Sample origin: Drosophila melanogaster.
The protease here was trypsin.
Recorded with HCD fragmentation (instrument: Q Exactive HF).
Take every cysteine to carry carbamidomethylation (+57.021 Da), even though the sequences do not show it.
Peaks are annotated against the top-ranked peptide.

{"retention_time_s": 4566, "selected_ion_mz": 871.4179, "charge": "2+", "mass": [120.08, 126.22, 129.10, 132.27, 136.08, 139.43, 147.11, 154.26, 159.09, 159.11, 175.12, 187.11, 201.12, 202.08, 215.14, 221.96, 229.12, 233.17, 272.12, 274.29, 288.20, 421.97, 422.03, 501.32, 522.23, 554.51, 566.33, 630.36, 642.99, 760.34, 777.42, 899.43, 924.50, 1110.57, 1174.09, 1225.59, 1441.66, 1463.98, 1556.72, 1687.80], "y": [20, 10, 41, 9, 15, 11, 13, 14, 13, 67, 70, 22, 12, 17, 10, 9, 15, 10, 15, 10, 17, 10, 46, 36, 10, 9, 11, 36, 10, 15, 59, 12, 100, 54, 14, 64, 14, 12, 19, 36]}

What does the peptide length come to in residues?
The peptide is 14 residues long.

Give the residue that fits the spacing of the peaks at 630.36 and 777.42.
The spacing comes out at 147.06. That corresponds to phenylalanine (F), residue mass 147.07.

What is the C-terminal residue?
Arginine, i.e. R.

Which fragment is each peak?
120.08 = imm(F) | 159.09 = imm(W) | 159.11 = a2 | 175.12 = y1 | 187.11 = b2 | 202.08 = NS internal | 288.20 = y2 | 501.32 = y4 | 630.36 = y5 | 777.42 = y6 | 924.50 = y7 | 1110.57 = y8 | 1225.59 = y9 | 1441.66 = y11

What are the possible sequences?
SVNSEDWFFENVLR, fairly confident